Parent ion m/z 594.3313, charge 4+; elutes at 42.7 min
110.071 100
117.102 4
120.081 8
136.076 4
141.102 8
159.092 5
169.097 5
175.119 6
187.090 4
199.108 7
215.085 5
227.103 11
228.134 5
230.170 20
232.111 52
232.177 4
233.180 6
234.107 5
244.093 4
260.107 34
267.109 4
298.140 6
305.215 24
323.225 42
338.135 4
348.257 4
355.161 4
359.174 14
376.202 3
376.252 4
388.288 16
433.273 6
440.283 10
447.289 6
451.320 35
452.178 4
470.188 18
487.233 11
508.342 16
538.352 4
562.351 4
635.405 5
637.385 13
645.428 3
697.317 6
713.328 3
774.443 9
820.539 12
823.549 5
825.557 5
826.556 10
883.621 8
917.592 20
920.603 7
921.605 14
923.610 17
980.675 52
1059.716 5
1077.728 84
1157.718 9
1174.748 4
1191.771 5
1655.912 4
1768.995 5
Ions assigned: 451.32 is y1; 883.62 is y2; 980.68 is y3; 1077.73 is y4; 1191.77 is y5; 260.11 is b2; 359.17 is b3; 487.23 is b4; 713.33 is b6; 1059.72 is y4-H2O; 1174.75 is y5-NH3; 232.11 is a2; 244.09 is int. AGD; 298.14 is int. PEA; 355.16 is int. QPE; 470.19 is int. PEAGD; 305.22 is tag ion
Ranking:
#1 C[+57.0215]VVQPEAGDLNNPPK[+304.2071]K[+304.2071] [0.99]
Mods: carbamidomethylation on C1, a TMTpro tag on K15 and a TMTpro tag on K16
Precursor mass error: -0.4 ppm
Intensity explained: 43%
Backbone bonds with an ion: 9 of 15
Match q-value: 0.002
Protein: Inositol 1,4,5-trisphosphate-gated calcium channel ITPR1 (Itpr1, P29994)
Protein's organism: Rattus norvegicus
Neutral mass: 2373.296 Da
Residues the ladder does not order: C1-V2, P5-E6, A7-N11

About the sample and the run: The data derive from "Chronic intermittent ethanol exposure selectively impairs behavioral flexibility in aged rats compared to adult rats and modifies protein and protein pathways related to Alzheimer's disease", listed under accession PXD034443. Derived from Rattus norvegicus. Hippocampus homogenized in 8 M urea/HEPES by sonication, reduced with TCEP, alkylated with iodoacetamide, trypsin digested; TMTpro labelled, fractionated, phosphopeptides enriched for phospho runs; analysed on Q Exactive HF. Experimental condition: material: hippocampus; time: young adult (8 weeks old at start); tmt mix: ethanol gavage and water gavage rats; fraction: 21. Digested with trypsin. Note that the instrument was Q Exactive HF.